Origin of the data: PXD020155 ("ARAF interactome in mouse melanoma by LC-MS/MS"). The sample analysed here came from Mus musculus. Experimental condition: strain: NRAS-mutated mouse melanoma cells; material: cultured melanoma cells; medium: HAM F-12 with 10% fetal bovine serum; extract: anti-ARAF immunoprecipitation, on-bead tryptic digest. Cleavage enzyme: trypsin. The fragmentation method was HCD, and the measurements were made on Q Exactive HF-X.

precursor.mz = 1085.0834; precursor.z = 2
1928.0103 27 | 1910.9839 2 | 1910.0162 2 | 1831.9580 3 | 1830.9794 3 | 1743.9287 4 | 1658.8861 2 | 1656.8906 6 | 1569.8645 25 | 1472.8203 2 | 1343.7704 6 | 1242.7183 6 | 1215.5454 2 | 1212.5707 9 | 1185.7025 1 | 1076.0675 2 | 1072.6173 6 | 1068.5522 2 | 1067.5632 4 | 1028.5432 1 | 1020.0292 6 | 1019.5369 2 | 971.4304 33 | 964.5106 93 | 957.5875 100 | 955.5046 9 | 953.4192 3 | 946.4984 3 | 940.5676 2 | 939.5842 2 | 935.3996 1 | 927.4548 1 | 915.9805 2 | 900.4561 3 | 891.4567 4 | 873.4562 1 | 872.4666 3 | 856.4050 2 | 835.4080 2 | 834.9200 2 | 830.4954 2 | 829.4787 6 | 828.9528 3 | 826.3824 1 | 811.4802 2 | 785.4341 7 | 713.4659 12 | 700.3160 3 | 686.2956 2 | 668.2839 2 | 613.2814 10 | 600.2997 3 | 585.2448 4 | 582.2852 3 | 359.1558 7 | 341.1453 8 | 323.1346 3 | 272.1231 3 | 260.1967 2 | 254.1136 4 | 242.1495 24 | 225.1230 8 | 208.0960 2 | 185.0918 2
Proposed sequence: LQPSSSPETGLDPFPSRILK
P(correct): 0.99
Next best: none close
PTMs: none | Formula: C97H157N25O31 | Precursor mass error: +2.1 ppm | Source protein: Ataxin-2-like protein (Atxn2l, Q7TQH0) | Residues: 557-576
Peak labels:
185.0918: internal-PS
225.1230: b2-NH3
242.1495: b2
254.1136: internal-PSS-H2O
260.1967: y2
272.1231: internal-PSS
359.1558: internal-PSSS
582.2852: b6-H2O
600.2997: b6
613.2814: internal-PETGLD
713.4659: y6
785.4341: y14++
826.3824: b8
828.9528: y15++
872.4666: y16++
915.9805: y17++
927.4548: b9
939.5842: y8-H2O
940.5676: y8-NH3
957.5875: y8
964.5106: y18++
1019.5369: y19-H2O++
1020.0292: y19-NH3++
1028.5432: y19++
1072.6173: y9
1076.0675: prec-H2O++
1185.7025: y10
1212.5707: b12
1242.7183: y11
1343.7704: y12
1472.8203: y13
1569.8645: y14
1656.8906: y15
1743.9287: y16
1830.9794: y17
1910.0162: y18-H2O
1910.9839: y18-NH3
1928.0103: y18